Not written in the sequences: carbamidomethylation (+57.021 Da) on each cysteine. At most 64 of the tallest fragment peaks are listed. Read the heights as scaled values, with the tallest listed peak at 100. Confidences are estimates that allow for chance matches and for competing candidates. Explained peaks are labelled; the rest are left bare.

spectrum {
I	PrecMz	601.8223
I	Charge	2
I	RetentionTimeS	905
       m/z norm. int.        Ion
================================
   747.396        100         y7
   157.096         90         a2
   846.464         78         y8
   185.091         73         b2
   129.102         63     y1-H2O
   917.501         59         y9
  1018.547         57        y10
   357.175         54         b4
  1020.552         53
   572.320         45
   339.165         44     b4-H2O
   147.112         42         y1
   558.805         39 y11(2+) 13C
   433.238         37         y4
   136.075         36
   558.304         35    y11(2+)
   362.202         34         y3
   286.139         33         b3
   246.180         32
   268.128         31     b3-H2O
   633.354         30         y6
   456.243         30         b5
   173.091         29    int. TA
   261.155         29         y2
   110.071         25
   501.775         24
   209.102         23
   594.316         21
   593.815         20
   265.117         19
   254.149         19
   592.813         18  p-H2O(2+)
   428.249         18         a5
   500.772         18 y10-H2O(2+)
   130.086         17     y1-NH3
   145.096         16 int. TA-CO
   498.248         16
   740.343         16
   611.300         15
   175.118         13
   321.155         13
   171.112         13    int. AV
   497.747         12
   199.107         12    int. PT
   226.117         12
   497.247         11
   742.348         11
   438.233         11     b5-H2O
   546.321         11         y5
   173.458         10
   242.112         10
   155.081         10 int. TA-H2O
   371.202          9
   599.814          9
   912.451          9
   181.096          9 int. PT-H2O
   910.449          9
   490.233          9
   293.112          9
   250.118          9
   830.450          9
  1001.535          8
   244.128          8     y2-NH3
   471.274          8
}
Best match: SPTAVNSLATNK
Certainty: 99%
Modifications: none | Molecular formula: C50H87N15O19 | Calculated mass: 1201.6303 Da | Precursor error: -0.2 ppm | Matched intensity: 68% | Backbone bonds with an ion: 11 of 11 | Residues whose order the peaks leave open: none

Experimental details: Protein cleavage by trypsin. Precursors were fragmented using HCD; instrument: Orbitrap Fusion.